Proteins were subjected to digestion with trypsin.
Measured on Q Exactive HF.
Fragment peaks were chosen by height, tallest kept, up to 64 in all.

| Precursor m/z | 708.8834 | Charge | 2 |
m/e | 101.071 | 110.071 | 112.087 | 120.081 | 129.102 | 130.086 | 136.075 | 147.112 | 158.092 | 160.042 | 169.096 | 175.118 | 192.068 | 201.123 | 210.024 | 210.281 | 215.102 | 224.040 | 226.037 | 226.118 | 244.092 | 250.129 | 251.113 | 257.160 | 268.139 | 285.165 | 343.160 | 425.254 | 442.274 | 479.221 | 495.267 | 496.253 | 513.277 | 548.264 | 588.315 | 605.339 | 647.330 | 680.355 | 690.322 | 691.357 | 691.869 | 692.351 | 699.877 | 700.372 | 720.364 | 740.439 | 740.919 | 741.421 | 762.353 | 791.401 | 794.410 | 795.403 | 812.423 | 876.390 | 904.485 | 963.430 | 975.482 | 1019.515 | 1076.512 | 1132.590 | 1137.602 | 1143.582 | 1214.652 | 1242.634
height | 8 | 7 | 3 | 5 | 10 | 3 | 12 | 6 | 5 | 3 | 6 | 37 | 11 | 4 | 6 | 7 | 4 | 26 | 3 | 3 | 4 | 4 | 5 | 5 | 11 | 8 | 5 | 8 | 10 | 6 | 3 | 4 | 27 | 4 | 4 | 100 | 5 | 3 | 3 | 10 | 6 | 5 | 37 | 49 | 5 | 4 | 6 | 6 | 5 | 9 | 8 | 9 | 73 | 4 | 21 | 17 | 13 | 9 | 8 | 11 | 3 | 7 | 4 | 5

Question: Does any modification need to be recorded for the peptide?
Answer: No, nothing to report.

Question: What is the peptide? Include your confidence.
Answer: QRIDLADYPAVR - firm, 99%

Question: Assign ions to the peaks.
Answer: 101.071 -> a1+, 112.087 -> immonium R-NH3, 136.075 -> immonium Y, 158.092 -> y1-NH3+, 169.096 -> int(PA), 175.118 -> y1+, 257.160 -> y2-NH3+, 268.139 -> b2-NH3+, 285.165 -> b2+, 425.254 -> y4-NH3+, 442.274 -> y4+, 495.267 -> b4-H2O+, 496.253 -> b4-NH3+, 513.277 -> b4+, 588.315 -> y5-NH3+, 605.339 -> y5+, 699.877 -> p-H2O++, 700.372 -> p-NH3++, 720.364 -> y6+, 791.401 -> y7+, 794.410 -> b7-H2O+, 795.403 -> b7-NH3+, 812.423 -> b7+, 904.485 -> y8+, 975.482 -> b8+, 1019.515 -> y9+, 1132.590 -> y10+, 1143.582 -> b10+, 1214.652 -> a11+, 1242.634 -> b11+

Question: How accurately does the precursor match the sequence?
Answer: The theoretical m/z is 708.8833, which gives an error of +0.1 ppm.